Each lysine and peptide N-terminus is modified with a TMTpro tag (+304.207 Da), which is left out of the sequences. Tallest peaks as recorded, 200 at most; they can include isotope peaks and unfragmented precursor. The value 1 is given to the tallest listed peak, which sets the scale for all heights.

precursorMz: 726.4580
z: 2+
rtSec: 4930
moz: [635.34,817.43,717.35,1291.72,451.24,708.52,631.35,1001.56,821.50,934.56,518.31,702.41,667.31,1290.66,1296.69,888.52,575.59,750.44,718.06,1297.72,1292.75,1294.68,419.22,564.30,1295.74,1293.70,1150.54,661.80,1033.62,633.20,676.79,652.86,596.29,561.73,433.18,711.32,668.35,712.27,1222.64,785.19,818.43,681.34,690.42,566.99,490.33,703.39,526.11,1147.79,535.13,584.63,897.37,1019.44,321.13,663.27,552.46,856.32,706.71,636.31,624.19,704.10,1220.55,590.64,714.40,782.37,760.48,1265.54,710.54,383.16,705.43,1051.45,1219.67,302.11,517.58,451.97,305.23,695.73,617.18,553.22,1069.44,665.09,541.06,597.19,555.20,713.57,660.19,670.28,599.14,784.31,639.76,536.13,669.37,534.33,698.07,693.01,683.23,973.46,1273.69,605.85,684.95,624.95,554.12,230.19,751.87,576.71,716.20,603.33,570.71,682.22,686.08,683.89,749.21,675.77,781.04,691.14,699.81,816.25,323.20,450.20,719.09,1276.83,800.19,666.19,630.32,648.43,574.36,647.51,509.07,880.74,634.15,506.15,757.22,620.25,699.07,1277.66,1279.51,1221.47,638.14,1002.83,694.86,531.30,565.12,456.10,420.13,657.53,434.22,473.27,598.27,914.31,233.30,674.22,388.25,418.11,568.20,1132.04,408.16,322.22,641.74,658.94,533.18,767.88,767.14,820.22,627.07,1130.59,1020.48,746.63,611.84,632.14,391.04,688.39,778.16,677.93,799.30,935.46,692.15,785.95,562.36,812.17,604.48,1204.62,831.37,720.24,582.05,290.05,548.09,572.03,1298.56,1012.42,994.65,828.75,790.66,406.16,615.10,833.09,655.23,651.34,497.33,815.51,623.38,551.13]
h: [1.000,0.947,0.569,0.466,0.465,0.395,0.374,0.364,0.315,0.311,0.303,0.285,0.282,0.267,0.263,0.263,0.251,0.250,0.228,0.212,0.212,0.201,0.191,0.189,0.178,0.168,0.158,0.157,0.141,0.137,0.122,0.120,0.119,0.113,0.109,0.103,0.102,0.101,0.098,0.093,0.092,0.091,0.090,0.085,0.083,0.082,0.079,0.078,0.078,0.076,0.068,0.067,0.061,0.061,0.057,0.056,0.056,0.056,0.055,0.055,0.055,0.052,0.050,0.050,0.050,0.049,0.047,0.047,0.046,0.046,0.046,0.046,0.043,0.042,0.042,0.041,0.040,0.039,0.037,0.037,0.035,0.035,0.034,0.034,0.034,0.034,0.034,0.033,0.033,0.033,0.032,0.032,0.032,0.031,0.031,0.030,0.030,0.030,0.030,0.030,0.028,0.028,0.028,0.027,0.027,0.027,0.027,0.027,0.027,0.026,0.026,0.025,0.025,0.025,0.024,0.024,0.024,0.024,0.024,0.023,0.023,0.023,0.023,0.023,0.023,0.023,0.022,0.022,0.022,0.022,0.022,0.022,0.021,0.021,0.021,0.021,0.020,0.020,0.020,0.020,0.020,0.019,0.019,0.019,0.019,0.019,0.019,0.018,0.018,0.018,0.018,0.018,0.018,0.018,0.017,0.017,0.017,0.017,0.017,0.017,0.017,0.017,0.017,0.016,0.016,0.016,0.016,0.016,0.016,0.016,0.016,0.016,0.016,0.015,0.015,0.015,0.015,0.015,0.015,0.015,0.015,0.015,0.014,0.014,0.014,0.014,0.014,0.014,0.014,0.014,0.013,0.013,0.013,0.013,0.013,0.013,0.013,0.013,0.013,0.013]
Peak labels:
b1 419.22
b1 M+1 420.13
y1-H2O 433.18
y1 451.24
a2 490.33
b2 518.31
y2 564.30
y2 M+1 565.12
a3 603.33
b3 631.35
y3 635.34
y3 M+1 636.31
b4 702.41
b4 M+1 703.39
precursor-H2O++ 717.35
y4 750.44
b5 817.43
b5 M+1 818.43
y5 821.50
b6 888.52
y6 934.56
y6 M+1 935.46
b7 1001.56
y7 1033.62
Shortlist:
* NVLADALK: confident
Precursor error: +0.7 ppm | Share of listed intensity explained: 42% | Precursor neutral mass: 1450.901 Da | Residues the ladder does not order: none

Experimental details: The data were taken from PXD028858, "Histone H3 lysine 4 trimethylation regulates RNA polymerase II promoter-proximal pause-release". The sample material stems from Mus musculus. Experimental condition: strain: E14 embryonic stem cells, DPY30-mAID; material: cells; extract: immunoprecipitate; mixed conditions: vehicle (DMSO) 0 h and auxin 8 h; anti-RNA polymerase II and IgG control pull-downs. The peptides result from digestion with trypsin. The instrument in this experiment was Orbitrap Fusion Lumos; ions were fragmented by CID. Fragment tolerance: 0.5 m/z.